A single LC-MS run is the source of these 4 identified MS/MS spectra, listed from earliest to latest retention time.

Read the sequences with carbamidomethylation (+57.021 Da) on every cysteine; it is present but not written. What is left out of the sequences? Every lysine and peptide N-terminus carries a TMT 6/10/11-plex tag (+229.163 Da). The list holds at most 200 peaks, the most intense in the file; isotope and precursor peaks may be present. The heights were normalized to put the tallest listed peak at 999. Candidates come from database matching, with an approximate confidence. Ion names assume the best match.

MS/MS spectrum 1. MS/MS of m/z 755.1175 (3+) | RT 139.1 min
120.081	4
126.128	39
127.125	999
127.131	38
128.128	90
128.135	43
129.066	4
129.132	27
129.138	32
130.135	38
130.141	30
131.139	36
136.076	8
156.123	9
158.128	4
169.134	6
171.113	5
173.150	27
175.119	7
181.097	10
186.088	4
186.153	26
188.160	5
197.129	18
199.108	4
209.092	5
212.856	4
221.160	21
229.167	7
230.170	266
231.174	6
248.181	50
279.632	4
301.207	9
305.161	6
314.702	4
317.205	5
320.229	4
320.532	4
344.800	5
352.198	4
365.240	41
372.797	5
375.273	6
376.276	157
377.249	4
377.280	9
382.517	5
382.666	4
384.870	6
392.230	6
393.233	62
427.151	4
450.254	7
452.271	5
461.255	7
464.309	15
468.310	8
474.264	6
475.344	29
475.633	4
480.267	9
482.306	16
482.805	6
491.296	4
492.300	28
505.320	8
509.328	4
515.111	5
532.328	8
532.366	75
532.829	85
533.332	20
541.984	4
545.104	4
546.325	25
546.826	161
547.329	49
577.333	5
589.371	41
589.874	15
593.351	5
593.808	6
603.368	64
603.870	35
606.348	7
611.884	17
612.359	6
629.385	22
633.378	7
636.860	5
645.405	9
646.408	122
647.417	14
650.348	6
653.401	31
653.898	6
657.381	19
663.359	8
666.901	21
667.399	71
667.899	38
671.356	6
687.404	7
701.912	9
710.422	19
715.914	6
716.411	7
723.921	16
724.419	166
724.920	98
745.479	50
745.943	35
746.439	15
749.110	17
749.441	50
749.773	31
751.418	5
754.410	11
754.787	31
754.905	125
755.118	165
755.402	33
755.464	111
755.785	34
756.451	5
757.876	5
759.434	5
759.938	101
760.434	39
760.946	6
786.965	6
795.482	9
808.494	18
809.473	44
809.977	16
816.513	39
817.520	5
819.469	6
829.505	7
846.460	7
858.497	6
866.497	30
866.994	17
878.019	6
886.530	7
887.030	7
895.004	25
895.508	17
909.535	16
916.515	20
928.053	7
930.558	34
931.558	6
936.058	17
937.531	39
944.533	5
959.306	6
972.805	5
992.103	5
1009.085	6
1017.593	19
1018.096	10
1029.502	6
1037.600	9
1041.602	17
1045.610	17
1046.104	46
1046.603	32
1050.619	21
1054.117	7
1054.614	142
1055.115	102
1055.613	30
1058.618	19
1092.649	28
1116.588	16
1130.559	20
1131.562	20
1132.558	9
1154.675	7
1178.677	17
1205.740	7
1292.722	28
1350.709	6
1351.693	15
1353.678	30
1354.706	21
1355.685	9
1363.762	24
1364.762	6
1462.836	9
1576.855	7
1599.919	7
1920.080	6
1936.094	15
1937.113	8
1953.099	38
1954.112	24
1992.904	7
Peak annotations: y1 +K = 376.276 | y2 +V = 475.344 | y3 +G = 532.366 | y4 +N = 646.408 | y5 +V = 745.479 | y6 +A = 816.513 | y7 +N = 930.558 | y8 +Q = 1058.618 | y11^2+ +KEI = 829.505 | y12^2+ +N = 886.530 | y13^2+ +V = 936.058 | b1 +Y = 393.233 | b2 +V = 492.300 | b3 +N = 606.348 | b4^2+ +K = 482.306 | b5 +E = 1092.649 | b5^2+ = 546.826 | b6 +I = 1205.740 | b6^2+ = 603.368 | b7^2+ +Q = 667.399 | b8^2+ +N = 724.419 | b9^2+ +A = 759.938 | b10^2+ +V = 809.473 | b11^2+ +N = 866.497 | b12^2+ +G = 895.004 | b13^2+ +V = 944.533 | y4-NH3 = 629.385 | y9-NH3 = 1154.675 | y12-NH3^2+ = 878.019 | b9-NH3^2+ = 751.418 | b10-H2O = 1599.919 | a1 = 365.240 | a2 = 464.309 | p-H2O^3+ = 749.110 | p-NH3^3+ = 749.441 | p^3+ = 755.118 | internal AV = 171.113 | internal NA = 186.088 | imm Y = 136.076 | whole tag = 230.170 | tag reporter = 126.128 | tag reporter = 127.125 | tag reporter = 127.131 | tag reporter = 128.128 | tag reporter = 128.135 | tag reporter = 129.132 | tag reporter = 129.138 | tag reporter = 130.135 | tag reporter = 130.141 | tag reporter = 131.139 | whole tag M+1 = 231.174 | y1 M+1 = 377.280 | b4^2+ M+1 = 482.805 | b5^2+ M+1 = 547.329 | b6^2+ M+1 = 603.870 | y4 M+1 = 647.417 | b7^2+ M+1 = 667.899 | b8^2+ M+1 = 724.920 | p-NH3^3+ M+1 = 749.773 | b9^2+ M+1 = 760.434 | b10^2+ M+1 = 809.977 | y6 M+1 = 817.520 | b11^2+ M+1 = 866.994 | y12^2+ M+1 = 887.030 | b12^2+ M+1 = 895.508 | y7 M+1 = 931.558
Candidate peptides:
* YVNKEIQNAVNGVK: 99%
Chemical formula: C93[13C]12H174N23[15N]3O28
Error: +0.1 ppm
Cleavages seen: 13 of 13
Organism: Homo sapiens

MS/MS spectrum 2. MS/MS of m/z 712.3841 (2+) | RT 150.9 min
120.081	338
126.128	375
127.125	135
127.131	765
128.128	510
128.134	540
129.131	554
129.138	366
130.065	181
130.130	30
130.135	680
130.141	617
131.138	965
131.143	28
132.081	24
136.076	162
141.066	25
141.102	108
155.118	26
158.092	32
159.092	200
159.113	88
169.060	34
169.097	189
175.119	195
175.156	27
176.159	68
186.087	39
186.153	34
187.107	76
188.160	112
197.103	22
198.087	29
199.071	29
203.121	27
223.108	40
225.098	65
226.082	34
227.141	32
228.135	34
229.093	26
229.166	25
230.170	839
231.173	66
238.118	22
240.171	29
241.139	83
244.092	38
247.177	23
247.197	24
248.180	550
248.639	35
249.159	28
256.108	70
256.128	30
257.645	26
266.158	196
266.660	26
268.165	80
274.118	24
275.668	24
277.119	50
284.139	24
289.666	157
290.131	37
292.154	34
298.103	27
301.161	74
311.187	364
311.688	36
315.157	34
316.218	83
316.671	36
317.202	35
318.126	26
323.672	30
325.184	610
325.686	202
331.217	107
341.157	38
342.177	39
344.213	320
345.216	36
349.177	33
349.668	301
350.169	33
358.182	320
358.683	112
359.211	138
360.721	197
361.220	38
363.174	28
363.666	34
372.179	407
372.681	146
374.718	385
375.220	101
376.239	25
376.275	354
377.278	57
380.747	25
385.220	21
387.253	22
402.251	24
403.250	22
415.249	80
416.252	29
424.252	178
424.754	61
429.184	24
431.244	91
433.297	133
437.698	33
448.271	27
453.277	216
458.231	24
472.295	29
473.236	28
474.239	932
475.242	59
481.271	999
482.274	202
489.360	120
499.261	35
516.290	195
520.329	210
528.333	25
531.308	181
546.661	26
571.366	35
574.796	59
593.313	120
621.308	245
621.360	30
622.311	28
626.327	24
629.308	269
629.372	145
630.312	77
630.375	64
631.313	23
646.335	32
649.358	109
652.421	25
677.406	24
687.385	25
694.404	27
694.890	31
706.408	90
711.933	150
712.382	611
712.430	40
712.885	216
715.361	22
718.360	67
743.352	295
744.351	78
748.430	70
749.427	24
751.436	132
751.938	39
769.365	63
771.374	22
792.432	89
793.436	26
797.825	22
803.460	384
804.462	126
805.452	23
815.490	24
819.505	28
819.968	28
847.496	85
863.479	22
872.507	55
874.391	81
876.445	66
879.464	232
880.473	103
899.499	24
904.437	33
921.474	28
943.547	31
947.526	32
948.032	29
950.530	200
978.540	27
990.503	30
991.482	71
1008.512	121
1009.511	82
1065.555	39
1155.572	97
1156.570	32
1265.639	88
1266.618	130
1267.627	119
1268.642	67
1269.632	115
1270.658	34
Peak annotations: y1 +K = 376.275 | y2 +G = 433.297 | y3 +S = 520.329 | y4 +W = 706.408 | y5 +P = 803.460 | y6 +F = 950.530 | y7 +D = 1065.555 | b1 +E = 359.211 | b2 +D = 474.239 | b3 +F = 621.308 | b4 +P = 718.360 | b5 +W = 904.437 | a1 = 331.217 | a3 = 593.313 | a5 = 876.445 | p^2+ = 712.382 | imm F = 120.081 | imm W = 159.092 | whole tag = 230.170 | tag reporter = 126.128 | tag reporter = 127.125 | tag reporter = 127.131 | tag reporter = 128.128 | tag reporter = 128.134 | tag reporter = 129.131 | tag reporter = 129.138 | tag reporter = 130.130 | tag reporter = 130.135 | tag reporter = 130.141 | tag reporter = 131.138 | tag reporter = 131.143 | whole tag M+1 = 231.173 | y1 M+1 = 377.278 | b2 M+1 = 475.242 | b3 M+1 = 622.311 | p^2+ M+1 = 712.885 | y5 M+1 = 804.462
Candidate peptides:
* EDFPWSGK: 99%
Chemical formula: C61[13C]8H100N12[15N]2O18
Error: -0.9 ppm
Cleavages seen: 7 of 7
Organism: Homo sapiens

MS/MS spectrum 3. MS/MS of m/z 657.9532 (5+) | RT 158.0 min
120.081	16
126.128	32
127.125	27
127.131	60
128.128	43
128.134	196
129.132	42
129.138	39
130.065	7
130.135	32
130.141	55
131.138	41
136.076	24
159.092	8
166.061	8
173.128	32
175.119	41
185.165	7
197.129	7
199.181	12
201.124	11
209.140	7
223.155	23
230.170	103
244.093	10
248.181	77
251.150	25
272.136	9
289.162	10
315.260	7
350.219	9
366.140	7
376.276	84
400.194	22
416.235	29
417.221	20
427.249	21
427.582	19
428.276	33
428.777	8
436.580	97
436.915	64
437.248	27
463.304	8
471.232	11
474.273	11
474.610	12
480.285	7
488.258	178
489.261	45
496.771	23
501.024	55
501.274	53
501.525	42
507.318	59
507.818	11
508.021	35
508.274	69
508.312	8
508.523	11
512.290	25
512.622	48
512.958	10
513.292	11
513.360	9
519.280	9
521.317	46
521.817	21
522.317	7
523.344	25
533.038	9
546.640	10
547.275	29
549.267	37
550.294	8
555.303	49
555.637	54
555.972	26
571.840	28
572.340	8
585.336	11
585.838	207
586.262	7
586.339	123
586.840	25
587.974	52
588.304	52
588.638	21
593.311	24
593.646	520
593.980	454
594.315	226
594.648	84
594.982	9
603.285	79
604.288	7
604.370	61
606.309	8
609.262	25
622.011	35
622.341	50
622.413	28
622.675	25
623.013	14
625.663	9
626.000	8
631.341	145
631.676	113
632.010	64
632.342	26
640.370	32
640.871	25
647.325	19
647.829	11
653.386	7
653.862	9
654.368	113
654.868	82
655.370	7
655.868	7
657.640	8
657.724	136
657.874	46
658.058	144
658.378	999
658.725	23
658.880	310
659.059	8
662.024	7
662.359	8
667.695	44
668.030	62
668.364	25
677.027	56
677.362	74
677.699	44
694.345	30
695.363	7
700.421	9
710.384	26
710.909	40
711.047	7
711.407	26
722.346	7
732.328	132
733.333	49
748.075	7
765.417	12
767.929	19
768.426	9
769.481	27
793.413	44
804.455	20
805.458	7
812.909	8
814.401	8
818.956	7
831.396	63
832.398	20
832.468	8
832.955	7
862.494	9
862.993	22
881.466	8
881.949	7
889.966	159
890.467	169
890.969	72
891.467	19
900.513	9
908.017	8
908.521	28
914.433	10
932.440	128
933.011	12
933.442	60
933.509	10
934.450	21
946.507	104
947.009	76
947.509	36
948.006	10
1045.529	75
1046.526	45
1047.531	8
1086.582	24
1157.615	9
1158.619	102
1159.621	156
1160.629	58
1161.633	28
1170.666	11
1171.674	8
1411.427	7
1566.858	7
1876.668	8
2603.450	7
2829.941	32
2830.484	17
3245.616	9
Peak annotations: y1 +R = 175.119 | y2 +N = 289.162 | y3 +Q = 417.221 | y4 +A = 488.258 | y5 +D = 603.285 | y6 +E = 732.328 | y7 +V = 831.396 | y8 +T = 932.440 | y9 +I = 1045.529 | y10 +L = 1158.619 | b4^2+ = 428.276 | b5^2+ +W = 521.317 | b6 +E = 1170.666 | b6^2+ = 585.838 | b7^2+ +H = 654.368 | b7^3+ = 436.580 | b8^2+ +L = 710.909 | b8^3+ = 474.273 | b9^2+ +N = 767.929 | b9^3+ = 512.290 | b10^3+ +E = 555.303 | b11^2+ +D = 889.966 | b11^3+ = 593.646 | b12^2+ +L = 946.507 | b12^3+ = 631.341 | b13^3+ +H = 677.027 | y2-NH3 = 272.136 | y3-NH3 = 400.194 | y4-NH3 = 471.232 | y5-NH3 = 586.262 | y8-H2O = 914.433 | internal TV-CO = 173.128 | internal TV = 201.124 | internal HL-CO = 223.155 | internal NE = 244.093 | internal HL = 251.150 | internal LHV = 350.219 | internal LHVL = 463.304 | imm W = 159.092 | whole tag = 230.170 | tag reporter = 126.128 | tag reporter = 127.125 | tag reporter = 127.131 | tag reporter = 128.128 | tag reporter = 128.134 | tag reporter = 129.132 | tag reporter = 129.138 | tag reporter = 130.135 | tag reporter = 130.141 | tag reporter = 131.138 | b4^2+ M+1 = 428.777 | b7^3+ M+1 = 436.915 | b7^3+ M+2 = 437.248 | b8^3+ M+1 = 474.610 | y4 M+1 = 489.261 | b5^2+ M+1 = 521.817 | b5^2+ M+2 = 522.317 | b10^3+ M+1 = 555.637 | b10^3+ M+2 = 555.972 | b6^2+ M+1 = 586.339 | b6^2+ M+2 = 586.840 | b11^3+ M+1 = 593.980 | b11^3+ M+2 = 594.315 | b11^3+ M+3 = 594.648 | y5 M+1 = 604.288 | b12^3+ M+1 = 631.676 | b12^3+ M+2 = 632.010 | b12^3+ M+3 = 632.342 | b7^2+ M+1 = 654.868 | b7^2+ M+2 = 655.370 | b7^2+ M+3 = 655.868 | b13^3+ M+1 = 677.362 | b13^3+ M+2 = 677.699 | b8^2+ M+1 = 711.407 | y6 M+1 = 733.333 | b9^2+ M+1 = 768.426 | y7 M+1 = 832.398 | b11^2+ M+1 = 890.467 | b11^2+ M+2 = 890.969 | b11^2+ M+3 = 891.467 | y8 M+1 = 933.442 | y8 M+2 = 934.450 | b12^2+ M+1 = 947.009 | b12^2+ M+2 = 947.509 | b12^2+ M+3 = 948.006 | y9 M+1 = 1046.526 | y9 M+2 = 1047.531 | b6 M+1 = 1171.674
Candidate peptides:
* GKPNWEHLNEDLHVLITVEDAQNR: 99%
Chemical formula: C139[13C]8H231N39[15N]2O44
Error: -0.3 ppm
Cleavages seen: 20 of 23
Organism: Homo sapiens

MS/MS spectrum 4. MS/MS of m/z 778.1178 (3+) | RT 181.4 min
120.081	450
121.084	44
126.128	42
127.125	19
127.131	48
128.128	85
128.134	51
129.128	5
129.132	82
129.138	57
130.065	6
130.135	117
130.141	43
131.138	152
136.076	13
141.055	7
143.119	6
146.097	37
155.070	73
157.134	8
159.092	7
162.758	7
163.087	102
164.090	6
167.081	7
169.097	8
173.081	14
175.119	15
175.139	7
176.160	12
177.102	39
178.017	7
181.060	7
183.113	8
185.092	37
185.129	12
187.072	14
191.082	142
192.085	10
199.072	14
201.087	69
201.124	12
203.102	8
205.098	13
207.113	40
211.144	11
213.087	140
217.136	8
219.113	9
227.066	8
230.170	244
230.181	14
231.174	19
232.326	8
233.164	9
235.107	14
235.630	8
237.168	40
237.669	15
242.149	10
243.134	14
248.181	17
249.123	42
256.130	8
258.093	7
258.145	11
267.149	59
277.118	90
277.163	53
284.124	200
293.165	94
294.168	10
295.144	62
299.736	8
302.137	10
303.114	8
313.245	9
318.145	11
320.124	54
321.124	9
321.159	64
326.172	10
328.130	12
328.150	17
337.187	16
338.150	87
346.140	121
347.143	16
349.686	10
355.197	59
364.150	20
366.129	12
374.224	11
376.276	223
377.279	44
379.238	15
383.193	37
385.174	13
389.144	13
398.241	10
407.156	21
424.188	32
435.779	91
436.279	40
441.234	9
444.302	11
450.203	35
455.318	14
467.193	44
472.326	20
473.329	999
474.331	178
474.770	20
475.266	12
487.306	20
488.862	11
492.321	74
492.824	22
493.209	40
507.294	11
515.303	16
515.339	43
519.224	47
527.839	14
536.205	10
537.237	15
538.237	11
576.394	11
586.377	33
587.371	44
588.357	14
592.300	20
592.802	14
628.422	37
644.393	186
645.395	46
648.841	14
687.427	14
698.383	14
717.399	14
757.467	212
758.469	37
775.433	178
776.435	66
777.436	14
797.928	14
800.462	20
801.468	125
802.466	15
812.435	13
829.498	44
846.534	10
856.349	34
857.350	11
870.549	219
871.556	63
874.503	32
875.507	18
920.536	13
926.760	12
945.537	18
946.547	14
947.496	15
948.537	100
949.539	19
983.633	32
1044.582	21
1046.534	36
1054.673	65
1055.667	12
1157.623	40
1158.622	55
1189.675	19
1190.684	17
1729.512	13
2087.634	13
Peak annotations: y1 +K = 376.276 | y2 +P = 473.329 | y2^2+ = 237.168 | y3 +D = 588.357 | y4 +E = 717.399 | y6 +TE = 947.496 | b2 +LT = 444.302 | b3 +A = 515.339 | b4 +L = 628.422 | b5 +E = 757.467 | b6 +L = 870.549 | b7 +I = 983.633 | b8 +A = 1054.673 | y2-H2O = 455.318 | internal ATE-H2O = 284.124 | internal ATE = 302.137 | imm F = 120.081 | whole tag = 230.170 | tag reporter = 126.128 | tag reporter = 127.125 | tag reporter = 127.131 | tag reporter = 128.128 | tag reporter = 128.134 | tag reporter = 129.128 | tag reporter = 129.132 | tag reporter = 129.138 | tag reporter = 130.135 | tag reporter = 130.141 | tag reporter = 131.138 | imm F M+1 = 121.084 | whole tag M+1 = 231.174 | y2^2+ M+1 = 237.669 | y1 M+1 = 377.279 | y2 M+1 = 474.331 | b5 M+1 = 758.469 | b6 M+1 = 871.556
Candidate peptides:
* LTALELIAFLATEEDPK: 99%
Chemical formula: C102[13C]8H180N20[15N]2O32
Error: -1.2 ppm
Cleavages seen: 12 of 16
Organism: Homo sapiens
Probable second peptide in the scan: LGDPAEYAHLVQAIIENPFLNGEVIR/4 at m/z 777.67, with y1 = 175.119 | b3 = 515.303 | y7 = 800.462 | b6 = 812.435 | y9 = 1044.582 | b8 = 1046.534 | y10 = 1158.622

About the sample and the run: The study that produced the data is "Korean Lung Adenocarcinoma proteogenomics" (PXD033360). Organism(s): Homo sapiens. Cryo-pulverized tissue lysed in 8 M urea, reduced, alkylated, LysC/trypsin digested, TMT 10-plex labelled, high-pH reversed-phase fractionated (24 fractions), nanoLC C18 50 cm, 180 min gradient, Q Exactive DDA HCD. Digestion protease: trypsin. Acquisition details: instrument Q Exactive, fragmentation HCD.